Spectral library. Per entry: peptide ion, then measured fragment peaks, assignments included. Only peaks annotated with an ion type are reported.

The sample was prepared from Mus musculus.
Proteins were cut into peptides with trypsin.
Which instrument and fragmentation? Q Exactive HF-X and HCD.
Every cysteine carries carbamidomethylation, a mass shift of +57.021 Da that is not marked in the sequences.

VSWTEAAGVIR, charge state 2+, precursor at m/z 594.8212
159.092: 100 "W immonium"
159.113: 16 "a2"
175.120: 40 "y1"
187.108: 20 "b2"
288.203: 18 "y2"
355.177: 17 "b3-H2O"
444.294: 28 "y4"
515.332: 30 "y5"
586.371: 77 "y6"
715.413: 74 "y7"
816.459: 100 "y8"
1002.538: 26 "y9"
1089.568: 29 "y10"
Reliability: very high, 99%